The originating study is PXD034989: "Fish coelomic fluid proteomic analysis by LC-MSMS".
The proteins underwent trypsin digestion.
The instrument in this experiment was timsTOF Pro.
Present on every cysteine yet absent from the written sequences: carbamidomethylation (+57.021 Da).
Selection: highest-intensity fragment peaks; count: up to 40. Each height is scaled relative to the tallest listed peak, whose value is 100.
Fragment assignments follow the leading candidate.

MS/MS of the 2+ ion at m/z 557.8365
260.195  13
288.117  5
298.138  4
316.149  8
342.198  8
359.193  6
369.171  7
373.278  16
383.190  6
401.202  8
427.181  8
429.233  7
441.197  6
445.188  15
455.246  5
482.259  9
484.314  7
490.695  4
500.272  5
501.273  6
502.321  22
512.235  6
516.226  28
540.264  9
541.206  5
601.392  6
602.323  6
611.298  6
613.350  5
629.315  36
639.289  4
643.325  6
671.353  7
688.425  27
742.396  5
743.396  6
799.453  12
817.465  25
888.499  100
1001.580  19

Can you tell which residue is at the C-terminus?
Lysine [K].

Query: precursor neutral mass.
From (m/z − 1.00728) × 2 we get 1113.658 Da.

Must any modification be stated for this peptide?
No, none.

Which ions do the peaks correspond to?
[(260.195, "y(2) +IK"), (373.278, "y(3) +L"), (502.321, "y(4) +E"), (601.392, "y(5) +V"), (688.425, "y(6) +S"), (817.465, "y(7) +E"), (888.499, "y(8) +A"), (1001.580, "y(9) +L"), (613.350, "b(6)"), (742.396, "b(7) +E"), (484.314, "y(4)-H2O"), (799.453, "y(7)-H2O"), (288.117, "AES internal"), (298.138, "ESV-H2O internal"), (316.149, "ESV internal"), (342.198, "VEL internal"), (401.202, "LAES internal"), (429.233, "SVEL internal"), (445.188, "ESVE internal")]

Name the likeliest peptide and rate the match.
* LLAESVELIK, 99%

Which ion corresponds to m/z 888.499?
m/z 888.499 is identified as y(8), representing the last 8 residues (AESVELIK), charge 1+.